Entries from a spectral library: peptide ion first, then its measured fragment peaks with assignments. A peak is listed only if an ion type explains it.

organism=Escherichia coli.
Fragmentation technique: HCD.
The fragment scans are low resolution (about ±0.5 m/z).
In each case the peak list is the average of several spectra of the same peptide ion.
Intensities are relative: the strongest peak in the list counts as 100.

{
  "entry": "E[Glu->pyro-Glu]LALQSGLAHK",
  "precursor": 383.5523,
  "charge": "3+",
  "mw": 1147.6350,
  "mz": [225.17, 263.26, 266.17, 284.28, 306.65, 337.26, 341.20, 355.20, 356.21, 468.36, 525.32, 526.22, 612.38, 613.37, 740.44, 741.38],
  "rel_int": [24, 13, 27, 64, 14, 14, 11, 48, 9, 13, 38, 13, 100, 34, 30, 12],
  "label": ["b2", "y5++", "y2-H2O", "y2", "y6++", "y3-H2O", "b7++", "y3", "y3 M+1", "y4", "y5", "y5 M+1", "y6", "y6 M+1", "y7", "y7 M+1"]
}
Conf.: almost certain

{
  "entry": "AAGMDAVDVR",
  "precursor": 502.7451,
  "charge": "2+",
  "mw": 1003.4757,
  "mz": [143.00, 175.14, 200.07, 274.14, 389.30, 488.35, 559.37, 674.38, 675.39, 805.41, 862.46, 863.43, 933.50],
  "rel_int": [34, 20, 40, 98, 18, 15, 56, 100, 19, 22, 100, 26, 11],
  "label": ["b2", "y1", "b3", "y2", "y3", "y4", "y5", "y6", "y6 M+1", "y7", "y8", "y8 M+1", "y9"]
}
Conf.: almost certain